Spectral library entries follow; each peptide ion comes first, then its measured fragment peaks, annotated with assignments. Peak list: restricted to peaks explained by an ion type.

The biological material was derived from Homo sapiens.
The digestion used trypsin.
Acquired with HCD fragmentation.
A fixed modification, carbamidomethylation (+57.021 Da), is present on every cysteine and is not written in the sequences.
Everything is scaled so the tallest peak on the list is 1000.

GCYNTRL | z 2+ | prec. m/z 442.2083
	112.087	47 "immonium R-NH3"
	132.102	38 "y1"
	133.043	53 "immonium C(cam)"
	136.076	782 "immonium Y"
	190.065	140 "a2"
	218.059	322 "b2"
	389.250	111 "y3"
	486.264	81 "y4-NH3"
	503.293	423 "y4"
	649.332	95 "y5-NH3"
	666.357	1000 "y5"
Conf.: 0.95

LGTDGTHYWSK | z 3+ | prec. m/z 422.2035
	110.071	431 "immonium H"
	129.102	1000 "y1-H2O"
	130.086	366 "y1-NH3"
	131.081	178 "GT-CO internal"
	136.076	365 "immonium Y"
	141.066	150 "GT-H2O internal"
	143.118	249 "a2"
	147.113	647 "y1"
	159.076	203 "GT internal"
	159.091	69 "immonium W"
	171.113	242 "b2"
	216.133	116 "y2-H2O"
	234.145	400 "y2"
	244.165	67 "a3"
	360.678	105 "y5++"
	420.225	177 "y3"
	439.710	223 "y7++"
	488.219	66 "y8-H2O++"
	497.224	192 "y8++"
	547.748	146 "y9++"
	567.251	394 "y10-H2O++"
	576.260	373 "y10++"
	583.285	212 "y4"
	720.346	174 "y5"
	878.410	143 "y7"
	993.434	213 "y8"
Conf.: 0.99

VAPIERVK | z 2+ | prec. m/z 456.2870
	102.055	39 "immonium E"
	129.102	186 "y1-H2O"
	130.086	73 "y1-NH3"
	143.118	183 "a2"
	147.113	82 "y1"
	171.113	107 "b2"
	183.149	129 "PI-CO internal"
	211.144	56 "PI internal"
	362.229	21 "y6-H2O++"
	362.721	17 "y6-NH3++"
	371.234	1000 "y6++"
	402.282	27 "y3"
	406.753	135 "y7++"
	531.325	224 "y4"
	644.408	195 "y5"
	741.460	365 "y6"
	812.490	35 "y7"
Conf.: 0.99

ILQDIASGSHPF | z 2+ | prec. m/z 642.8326
	101.071	441 "immonium Q"
	110.072	378 "immonium H"
	120.081	220 "immonium F"
	199.180	1000 "a2"
	201.123	292 "DI-CO internal"
	227.175	441 "b2"
	229.118	124 "DI internal"
	242.150	216 "LQ internal"
	244.093	415 "QD internal"
	263.139	503 "y2"
	300.154	112 "DIA internal"
	355.234	129 "b3"
	357.177	468 "LQD internal"
	369.151	205 "SGSH internal"
	400.197	114 "y3"
	428.214	110 "QDIA internal"
	470.261	342 "b4"
	520.742	401 "y10-H2O++"
	544.251	232 "y5"
	631.284	558 "y6"
	702.320	936 "y7"
	815.403	315 "y8"
	930.429	592 "y9"
	1040.478	95 "y10-H2O"
	1041.462	327 "y10-NH3"
	1058.490	356 "y10"
	1171.579	110 "y11"
Conf.: 0.99

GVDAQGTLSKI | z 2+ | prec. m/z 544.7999
	101.071	108 "immonium Q"
	129.102	1000 "a2"
	132.101	35 "y1"
	157.097	254 "b2"
	159.076	76 "GT internal"
	183.113	30 "LS-H2O internal"
	187.071	82 "DA internal"
	198.123	28 "SK-H2O internal"
	201.123	55 "LS internal"
	215.139	30 "TL internal"
	216.134	145 "SK internal"
	260.196	106 "y2"
	272.124	221 "b3"
	315.130	29 "DAQ internal"
	315.167	43 "a4"
	343.161	62 "b4"
	347.228	104 "y3"
	372.152	25 "DAQG internal"
	460.313	48 "y4"
	600.377	33 "y6-H2O"
	618.382	152 "y6"
	728.436	30 "y7-H2O"
	729.417	75 "y7-NH3"
	746.441	57 "y7"
	817.475	82 "y8"
	914.494	31 "y9-H2O"
	932.502	239 "y9"
Conf.: 0.99

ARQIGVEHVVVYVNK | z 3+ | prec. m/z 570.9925
	102.055	84 "immonium E"
	110.071	560 "immonium H"
	129.102	508 "y1-H2O"
	130.086	161 "y1-NH3"
	136.076	299 "immonium Y"
	147.113	242 "y1"
	199.144	53 "VV internal"
	244.129	116 "y2-NH3"
	261.156	253 "y2"
	263.140	59 "VY internal"
	360.225	76 "y3"
	362.207	94 "VVY internal"
	446.243	1000 "b8++"
	461.278	48 "VVVY internal"
	479.280	82 "y8++"
	495.777	605 "b9++"
	523.289	94 "y4"
	526.312	59 "b5"
	545.311	644 "b10++"
	565.315	52 "precursor-NH3+++"
	594.846	557 "b11++"
	597.387	47 "a6"
	622.355	138 "y5"
	625.380	99 "b6"
	676.376	173 "b12++"
	721.424	291 "y6"
	726.422	89 "a7"
	754.420	541 "b7"
	820.495	136 "y7"
	891.479	127 "b8"
Conf.: 0.99